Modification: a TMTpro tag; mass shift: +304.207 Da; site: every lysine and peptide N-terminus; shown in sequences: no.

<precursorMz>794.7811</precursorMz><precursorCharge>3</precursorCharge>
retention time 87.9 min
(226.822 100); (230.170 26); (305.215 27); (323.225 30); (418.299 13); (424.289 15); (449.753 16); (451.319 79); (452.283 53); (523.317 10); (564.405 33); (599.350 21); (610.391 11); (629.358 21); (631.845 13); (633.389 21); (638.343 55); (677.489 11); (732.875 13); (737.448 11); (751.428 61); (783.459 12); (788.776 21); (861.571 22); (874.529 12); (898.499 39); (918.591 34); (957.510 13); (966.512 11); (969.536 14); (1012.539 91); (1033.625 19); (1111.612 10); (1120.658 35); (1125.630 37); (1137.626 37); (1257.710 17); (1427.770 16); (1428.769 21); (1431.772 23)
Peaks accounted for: {"1012.539": "b6+", "451.319": "y1+", "751.428": "b4+", "638.343": "b3+", "452.283": "b1+", "898.499": "b5+", "1125.630": "b7+", "1120.658": "y8+", "918.591": "y6+", "564.405": "y2+", "305.215": "intact tag", "861.571": "y5+", "629.358": "y9++", "788.776": "precursor-H2O+++", "1033.625": "y7+", "1257.710": "y9+", "424.289": "a1+", "732.875": "b10++", "631.845": "b8++", "957.510": "b15-H2O++", "677.489": "y3+", "966.512": "b15++", "523.317": "b2+"}
Candidate sequences:
  FADLFNIHSDGPSLLK, 99%
Modified residues: only the fixed ones | Error: -1.1 ppm | Matched intensity: 65% | From protein: Putative metal-dependent hydrolase (Bd2896, Q6MJ87) | Location: 75-90 | Measured neutral mass: 2381.321 Da

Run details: Organism of origin: Bdellovibrio bacteriovorus HD100. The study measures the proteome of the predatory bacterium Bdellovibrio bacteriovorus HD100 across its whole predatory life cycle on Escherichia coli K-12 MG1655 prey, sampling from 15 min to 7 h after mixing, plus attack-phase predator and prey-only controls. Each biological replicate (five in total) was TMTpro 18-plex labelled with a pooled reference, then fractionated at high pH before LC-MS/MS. Sample details: strain: HD100 and K-12 MG1655; material: cell pellet; genotype: wild type; medium: Ca/HEPES buffer. Protease used: trypsin. The instrument used was Orbitrap Fusion Lumos.